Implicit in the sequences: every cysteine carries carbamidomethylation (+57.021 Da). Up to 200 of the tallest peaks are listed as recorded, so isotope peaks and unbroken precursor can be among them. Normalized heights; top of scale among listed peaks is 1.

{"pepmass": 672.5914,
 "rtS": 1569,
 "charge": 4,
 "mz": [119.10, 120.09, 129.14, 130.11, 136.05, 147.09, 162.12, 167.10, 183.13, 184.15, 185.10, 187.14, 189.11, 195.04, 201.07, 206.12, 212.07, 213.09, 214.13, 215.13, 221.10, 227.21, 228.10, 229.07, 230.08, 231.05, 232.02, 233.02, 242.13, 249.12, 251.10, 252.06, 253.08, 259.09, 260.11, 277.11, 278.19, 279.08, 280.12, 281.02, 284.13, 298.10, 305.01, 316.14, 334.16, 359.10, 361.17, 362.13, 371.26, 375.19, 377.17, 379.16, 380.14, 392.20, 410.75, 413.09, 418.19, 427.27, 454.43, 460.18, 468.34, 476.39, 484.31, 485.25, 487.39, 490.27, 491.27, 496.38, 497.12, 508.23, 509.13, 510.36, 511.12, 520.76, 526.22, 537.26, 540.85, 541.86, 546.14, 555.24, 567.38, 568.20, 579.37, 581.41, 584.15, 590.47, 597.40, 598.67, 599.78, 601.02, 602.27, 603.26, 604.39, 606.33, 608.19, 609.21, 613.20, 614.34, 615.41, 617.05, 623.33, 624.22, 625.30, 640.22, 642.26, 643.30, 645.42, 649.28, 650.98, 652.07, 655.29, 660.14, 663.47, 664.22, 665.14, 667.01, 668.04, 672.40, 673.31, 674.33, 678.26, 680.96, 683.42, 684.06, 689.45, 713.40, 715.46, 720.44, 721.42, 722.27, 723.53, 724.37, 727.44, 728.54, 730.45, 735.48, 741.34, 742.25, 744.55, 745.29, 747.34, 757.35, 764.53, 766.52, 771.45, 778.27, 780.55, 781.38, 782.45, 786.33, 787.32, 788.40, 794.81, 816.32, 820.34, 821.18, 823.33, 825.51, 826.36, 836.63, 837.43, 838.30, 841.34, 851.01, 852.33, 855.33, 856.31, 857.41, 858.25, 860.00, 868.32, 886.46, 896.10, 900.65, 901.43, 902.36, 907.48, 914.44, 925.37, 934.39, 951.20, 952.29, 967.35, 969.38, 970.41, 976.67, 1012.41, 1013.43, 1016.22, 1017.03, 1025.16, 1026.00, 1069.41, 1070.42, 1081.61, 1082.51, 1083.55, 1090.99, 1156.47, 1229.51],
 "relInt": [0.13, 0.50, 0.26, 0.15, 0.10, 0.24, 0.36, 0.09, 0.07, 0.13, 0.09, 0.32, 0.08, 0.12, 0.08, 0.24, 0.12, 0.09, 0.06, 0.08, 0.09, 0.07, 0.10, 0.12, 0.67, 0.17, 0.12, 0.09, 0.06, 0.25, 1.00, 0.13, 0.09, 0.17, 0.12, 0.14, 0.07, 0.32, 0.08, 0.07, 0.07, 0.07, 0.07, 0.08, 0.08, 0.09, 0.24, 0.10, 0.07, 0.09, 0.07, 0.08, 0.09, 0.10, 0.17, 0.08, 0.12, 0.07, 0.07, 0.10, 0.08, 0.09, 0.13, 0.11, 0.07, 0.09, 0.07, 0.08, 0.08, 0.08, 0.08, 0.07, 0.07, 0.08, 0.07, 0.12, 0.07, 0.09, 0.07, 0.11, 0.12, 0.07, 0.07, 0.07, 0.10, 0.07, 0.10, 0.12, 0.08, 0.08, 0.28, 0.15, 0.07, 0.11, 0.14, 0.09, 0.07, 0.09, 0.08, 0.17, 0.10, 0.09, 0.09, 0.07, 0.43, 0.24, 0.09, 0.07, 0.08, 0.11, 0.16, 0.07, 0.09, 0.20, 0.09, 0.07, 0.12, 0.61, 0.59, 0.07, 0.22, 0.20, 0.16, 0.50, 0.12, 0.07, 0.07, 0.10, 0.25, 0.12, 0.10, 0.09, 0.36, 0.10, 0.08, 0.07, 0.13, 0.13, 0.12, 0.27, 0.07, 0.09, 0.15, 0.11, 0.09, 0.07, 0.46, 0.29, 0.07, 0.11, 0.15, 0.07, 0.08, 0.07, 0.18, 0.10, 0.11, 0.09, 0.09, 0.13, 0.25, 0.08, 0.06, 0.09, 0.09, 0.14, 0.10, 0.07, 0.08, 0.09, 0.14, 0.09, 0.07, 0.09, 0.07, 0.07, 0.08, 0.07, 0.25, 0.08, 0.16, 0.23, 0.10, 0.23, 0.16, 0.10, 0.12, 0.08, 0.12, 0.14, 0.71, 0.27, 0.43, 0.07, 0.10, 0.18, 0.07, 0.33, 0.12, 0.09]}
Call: MFTQMPSNTHAIVFLNNVSHSALK
Confidence: 99%
Monoisotopic mass: 2686.3360 Da
Mass error: +0.2 ppm
Matched intensity: 23%
Measured neutral mass: 2686.336 Da
Stretches of unproven order: M1-F2, N8-T9, H10-F14, S21-L23
What each peak is: immonium F (120.09) | y1 (147.09) | y2-H2O (242.13) | a2 (251.10) | b2 (279.08) | b3 (380.14) | y4 (418.19) | b4 (508.23) | y5 (555.24) | y6 (642.26) | y6 M+1 (643.30) | y19³⁺ (684.06) | y20³⁺ (727.44) | y7 (741.34) | b7 (823.33) | y15²⁺ (825.51) | y8 (855.33) | y8 M+1 (856.31) | b15²⁺ (860.00) | y9 (969.38) | y9 M+1 (970.41) | y18²⁺ (976.67) | y19²⁺ (1025.16) | y10 (1082.51) | y10 M+1 (1083.55) | y20²⁺ (1090.99) | y11 or b11-NH3 (1229.51)

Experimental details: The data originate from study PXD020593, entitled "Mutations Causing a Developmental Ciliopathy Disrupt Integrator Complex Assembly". Species in the dataset: Drosophila melanogaster and Homo sapiens. Sample details: strain: S2. Enzyme: trypsin. For these measurements the instrument was Orbitrap Fusion. Fragments were measured at unit resolution, so match them within 0.5 m/z.